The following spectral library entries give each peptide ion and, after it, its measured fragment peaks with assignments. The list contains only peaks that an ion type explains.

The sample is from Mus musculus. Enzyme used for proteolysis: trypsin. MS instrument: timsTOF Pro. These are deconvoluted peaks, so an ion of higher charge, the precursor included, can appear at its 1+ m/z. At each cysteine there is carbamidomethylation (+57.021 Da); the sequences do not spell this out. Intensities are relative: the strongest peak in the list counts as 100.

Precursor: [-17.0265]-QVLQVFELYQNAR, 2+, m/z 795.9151
229.128; 7 (y2-NH3) / 306.176; 6 (b3-H2O) /
324.190; 16 (b3) / 341.217; 13 (int. VLQ) /
360.196; 9 (y3) / 452.245; 22 (b4) /
488.262; 18 (y4) / 551.321; 22 (b5) /
651.317; 14 (y5) / 698.385; 7 (b6) /
764.404; 15 (y6) / 893.454; 34 (y7) /
1023.496; 5 (y8-NH3) / 1040.515; 100 (y8) /
1139.593; 31 (y9)
Match confidence: 0.99